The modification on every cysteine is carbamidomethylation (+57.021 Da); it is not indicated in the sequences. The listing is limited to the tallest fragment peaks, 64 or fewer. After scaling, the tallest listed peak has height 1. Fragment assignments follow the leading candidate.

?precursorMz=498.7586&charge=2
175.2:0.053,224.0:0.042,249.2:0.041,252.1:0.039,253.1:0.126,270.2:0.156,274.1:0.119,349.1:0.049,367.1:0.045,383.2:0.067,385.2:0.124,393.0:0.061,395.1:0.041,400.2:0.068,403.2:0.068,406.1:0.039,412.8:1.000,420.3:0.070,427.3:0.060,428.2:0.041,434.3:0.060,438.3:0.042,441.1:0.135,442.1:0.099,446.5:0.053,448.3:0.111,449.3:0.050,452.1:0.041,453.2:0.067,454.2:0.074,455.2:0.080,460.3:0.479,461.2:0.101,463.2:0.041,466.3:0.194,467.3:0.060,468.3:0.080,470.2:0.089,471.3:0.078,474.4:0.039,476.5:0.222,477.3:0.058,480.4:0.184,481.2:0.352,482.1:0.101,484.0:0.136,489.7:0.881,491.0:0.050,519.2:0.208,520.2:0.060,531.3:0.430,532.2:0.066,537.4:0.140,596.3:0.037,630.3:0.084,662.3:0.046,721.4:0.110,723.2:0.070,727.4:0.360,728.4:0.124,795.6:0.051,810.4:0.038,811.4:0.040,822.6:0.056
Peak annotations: 175.2: y1 | 252.1: b3-H2O | 270.2: b3 | 274.1: y2 | 349.1: b4-H2O | 367.1: b4 | 385.2: y3-H2O | 403.2: y3 | 412.8: y8++ | 441.1: y9++ | 448.3: b5-H2O | 460.3: y4 | 461.2: y4 iso1 | 466.3: b5 | 467.3: b5 iso1 | 489.7: prec-H2O++ | 519.2: b6-H2O | 520.2: b6-H2O iso1 | 531.3: y5 | 532.2: y5 iso1 | 537.4: b6 | 630.3: y6 | 727.4: y7 | 728.4: y7 iso1
Match: DGPPVAGEVR
Certainty: 0.99
Molecular formula: C42H69N13O15; Theoretical neutral mass: 995.5036 Da; Error: -1.0 ppm; Explained intensity: 62%; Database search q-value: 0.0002; Taxon: Myxococcus xanthus; Observed mass: 995.503 Da

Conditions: The origin of the sample is Myxococcus xanthus DK 1622. The sample: strain: DK1622; material: colony cells from interaction zone; medium: CTT agar (1.5%); pairing: wild type with wild type (non-boundary); genotype: wild type. enzyme=trypsin. These are CID spectra acquired on LTQ Orbitrap Velos. Fragment masses are of low resolution, good to about 0.5 m/z.